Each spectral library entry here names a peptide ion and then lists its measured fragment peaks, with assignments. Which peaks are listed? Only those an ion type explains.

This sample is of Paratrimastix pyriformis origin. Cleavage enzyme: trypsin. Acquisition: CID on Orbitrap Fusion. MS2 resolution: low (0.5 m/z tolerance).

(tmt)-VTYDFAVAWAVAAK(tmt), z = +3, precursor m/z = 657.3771
376.31 (424) [y1] / 429.23 (65) [y2-H2O] / 447.29 (470) [y2] / 448.19 (43) [y2+i] / 500.24 (30) [y3-H2O] / 513.22 (36) [b7²⁺] / 518.32 (253) [y3] / 519.50 (22) [y3+i] /
548.78 (85) [b8²⁺] / 617.42 (139) [y4] / 641.87 (139) [b9²⁺] / 677.39 (496) [b10²⁺] / 688.41 (38) [y5] / 726.94 (683) [b11²⁺] / 762.47 (999) [b12²⁺] / 797.96 (648) [b13²⁺] /
1025.51 (15) [b7] / 1096.66 (65) [b8] / 1097.51 (22) [b8+i]
Chance of being right: 0.99